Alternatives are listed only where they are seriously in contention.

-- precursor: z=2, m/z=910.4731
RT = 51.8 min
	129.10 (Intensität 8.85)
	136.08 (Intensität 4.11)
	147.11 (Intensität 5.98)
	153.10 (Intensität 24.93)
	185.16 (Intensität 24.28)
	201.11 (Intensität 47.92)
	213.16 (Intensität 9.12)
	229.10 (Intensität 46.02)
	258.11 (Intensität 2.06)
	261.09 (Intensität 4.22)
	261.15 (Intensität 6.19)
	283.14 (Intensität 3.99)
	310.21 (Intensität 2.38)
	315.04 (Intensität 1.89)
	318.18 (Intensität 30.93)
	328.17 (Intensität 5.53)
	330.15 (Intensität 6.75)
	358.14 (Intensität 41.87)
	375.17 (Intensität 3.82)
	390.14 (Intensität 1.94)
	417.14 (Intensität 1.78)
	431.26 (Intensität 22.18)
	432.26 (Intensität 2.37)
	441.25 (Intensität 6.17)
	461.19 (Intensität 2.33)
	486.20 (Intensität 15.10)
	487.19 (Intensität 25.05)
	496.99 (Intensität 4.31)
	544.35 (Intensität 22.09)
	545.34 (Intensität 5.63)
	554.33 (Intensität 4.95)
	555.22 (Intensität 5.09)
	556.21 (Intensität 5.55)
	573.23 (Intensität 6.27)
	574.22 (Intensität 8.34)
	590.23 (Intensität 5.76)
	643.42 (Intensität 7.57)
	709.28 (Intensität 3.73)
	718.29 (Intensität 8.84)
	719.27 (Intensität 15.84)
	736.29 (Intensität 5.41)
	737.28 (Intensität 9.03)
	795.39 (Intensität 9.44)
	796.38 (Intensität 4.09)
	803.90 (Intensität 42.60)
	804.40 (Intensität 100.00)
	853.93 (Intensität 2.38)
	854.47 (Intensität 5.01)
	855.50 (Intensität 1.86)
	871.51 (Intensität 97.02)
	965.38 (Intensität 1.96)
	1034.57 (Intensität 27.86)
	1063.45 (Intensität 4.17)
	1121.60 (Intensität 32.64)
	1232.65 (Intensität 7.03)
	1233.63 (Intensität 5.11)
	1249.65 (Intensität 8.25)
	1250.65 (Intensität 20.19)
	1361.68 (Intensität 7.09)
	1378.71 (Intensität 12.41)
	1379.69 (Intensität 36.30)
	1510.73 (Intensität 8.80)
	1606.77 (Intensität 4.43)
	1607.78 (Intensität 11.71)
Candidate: IVPMEQ(deam)SYPMVLLGNK (prob. 99%)
Formula: C82H134N18O24S2
Calculated mass: 1818.9260 Da
Mass error: +3.1 ppm
Matched intensity: 76%
Bonds covered: 14 of 15
Protein: Ras-related protein Rab-7b (RAB7B, Q96AH8)
Residues: 110-125
Taxon: Homo sapiens
Precursor neutral mass: 1818.932 Da
Peak labels:
y14²⁺ 804.40
y8 871.51
int. PM-CO 201.11
int. PM 229.10
int. PME 358.14
y12 1379.69
y10 1121.60
y3 318.18
y9 1034.57
int. PMEQ(deam) 487.19
a2 185.16
y4 431.26
y5 544.35
y11 1250.65
y14 1607.78
y14-H2O²⁺ 795.39
b2 213.16
int. PMEQ(deam)SY 737.28
y1-H2O 129.10
y13 1510.73
int. PMEQ(deam)S 574.22
y6 643.42
y12-H2O 1361.68
y2 261.15
b4 441.25
y1 147.11
int. VPM 328.17
y11-NH3 1233.63
int. PMVLL 554.33
int. ME 261.09
immonium Y 136.08
b3 310.21
y15²⁺ 853.93
int. MEQ(deam) 390.14

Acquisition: Material from Homo sapiens was analysed. For digestion, trypsin was used. The data were collected using HCD fragmentation.